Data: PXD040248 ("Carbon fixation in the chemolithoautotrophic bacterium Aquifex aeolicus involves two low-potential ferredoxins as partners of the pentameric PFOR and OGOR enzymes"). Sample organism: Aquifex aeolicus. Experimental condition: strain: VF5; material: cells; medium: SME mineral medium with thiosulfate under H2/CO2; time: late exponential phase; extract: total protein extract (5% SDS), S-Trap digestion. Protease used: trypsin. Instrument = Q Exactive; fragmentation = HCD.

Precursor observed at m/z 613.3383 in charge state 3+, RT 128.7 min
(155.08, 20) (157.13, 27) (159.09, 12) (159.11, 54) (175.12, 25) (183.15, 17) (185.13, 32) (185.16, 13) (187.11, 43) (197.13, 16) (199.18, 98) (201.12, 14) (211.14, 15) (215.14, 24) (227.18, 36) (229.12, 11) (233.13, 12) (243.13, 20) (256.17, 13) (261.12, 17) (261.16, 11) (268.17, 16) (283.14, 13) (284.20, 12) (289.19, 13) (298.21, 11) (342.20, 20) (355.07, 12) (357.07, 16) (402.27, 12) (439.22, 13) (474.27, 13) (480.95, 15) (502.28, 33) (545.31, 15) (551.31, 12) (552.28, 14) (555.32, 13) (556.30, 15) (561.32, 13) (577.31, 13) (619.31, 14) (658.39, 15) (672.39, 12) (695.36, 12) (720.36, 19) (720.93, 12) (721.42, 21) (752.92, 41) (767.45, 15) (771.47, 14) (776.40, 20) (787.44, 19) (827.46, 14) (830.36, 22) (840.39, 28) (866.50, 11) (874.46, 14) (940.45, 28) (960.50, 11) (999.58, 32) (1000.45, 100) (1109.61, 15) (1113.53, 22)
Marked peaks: a2 at 159.11 | b2 at 187.11 | y15^2+ at 752.92 | y15^3+ at 502.28 | y11 at 1109.61 | y2-NH3 at 201.12 | y11^2+ at 555.32 | y3 at 289.19 | y4 at 402.27
Proposed sequence: SVFPGIQGGPLM[Oxidation]HVIAAK, 0.90
Calculated mass: 1836.9920 Da
Precursor mass error: +0.6 ppm
Intensity explained: 18%
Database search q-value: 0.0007
From protein: Serine hydroxymethyltransferase (glyA, O66776)
Protein's organism: Aquifex aeolicus
Neutral mass: 1836.993 Da